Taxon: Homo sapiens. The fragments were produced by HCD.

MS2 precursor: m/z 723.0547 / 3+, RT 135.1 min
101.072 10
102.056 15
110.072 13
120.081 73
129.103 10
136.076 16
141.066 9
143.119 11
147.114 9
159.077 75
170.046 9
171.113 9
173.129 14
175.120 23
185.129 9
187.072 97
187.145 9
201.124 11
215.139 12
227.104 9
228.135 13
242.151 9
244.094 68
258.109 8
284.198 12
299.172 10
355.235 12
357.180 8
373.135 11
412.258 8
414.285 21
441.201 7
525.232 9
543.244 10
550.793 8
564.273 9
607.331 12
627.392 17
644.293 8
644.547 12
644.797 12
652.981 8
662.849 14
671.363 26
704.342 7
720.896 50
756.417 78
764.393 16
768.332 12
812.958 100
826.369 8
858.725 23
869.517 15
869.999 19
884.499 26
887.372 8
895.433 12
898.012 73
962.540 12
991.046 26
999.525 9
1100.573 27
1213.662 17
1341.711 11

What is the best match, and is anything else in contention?
DAGEGLLAVQITDPEGKPKKT
Estimated confidence: highly likely, 90%

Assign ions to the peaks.
- 884.50: y8
- 999.53: y9 +D
- 1100.57: y10 +T
- 550.79: y10^2
- 1213.66: y11 +I
- 607.33: y11^2
- 1341.71: y12 +Q
- 671.36: y12^2
- 720.90: y13^2 +V
- 756.42: y14^2 +A
- 812.96: y15^2 +L
- 869.52: y16^2 +L
- 898.01: y17^2 +G
- 962.54: y18^2 +E
- 991.05: y19^2 +G
- 187.07: b2 +DA
- 244.09: b3 +G
- 373.14: b4 +E
- 543.24: b6 +GL
- 102.06: y1-H2O
- 662.85: y12-NH3^2
- 525.23: b6-H2O
- 159.08: a2

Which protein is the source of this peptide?
Filamin-A (FLNA, P21333), residues 1574 to 1594.